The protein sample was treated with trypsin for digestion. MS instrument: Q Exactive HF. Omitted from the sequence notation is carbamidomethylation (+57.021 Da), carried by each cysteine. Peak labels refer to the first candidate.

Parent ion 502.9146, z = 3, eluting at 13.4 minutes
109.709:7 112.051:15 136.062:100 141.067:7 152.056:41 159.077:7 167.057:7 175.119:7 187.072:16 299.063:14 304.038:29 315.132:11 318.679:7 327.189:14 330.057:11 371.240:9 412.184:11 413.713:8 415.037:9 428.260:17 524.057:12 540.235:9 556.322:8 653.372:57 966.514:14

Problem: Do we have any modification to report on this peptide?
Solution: Negative.

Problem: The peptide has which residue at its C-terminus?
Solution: Arginine (R).

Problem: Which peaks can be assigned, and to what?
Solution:
175.119 → y(1) +R
371.240 → y(3) +PV
428.260 → y(4) +G
556.322 → y(5) +Q
653.372 → y(6) +P
327.189 → y(6)²⁺
966.514 → y(9) +GQQ
187.072 → b(2) +GE
315.132 → b(3) +Q
412.184 → b(4) +P
318.679 → y(6)-NH3²⁺
159.077 → a(2)

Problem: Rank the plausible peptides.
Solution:
  GEQPEGQQPQGPVR	99%

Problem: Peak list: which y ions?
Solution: y1, y3, y4, y5, y6 and y9.

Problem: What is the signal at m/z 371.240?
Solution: Ion: y(3). m/z: 371.240. Corresponds to the last 3 residues (PVR), charge 1+.

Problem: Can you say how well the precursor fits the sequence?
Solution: That is an error of -0.2 ppm, since the calculated m/z is 502.9147.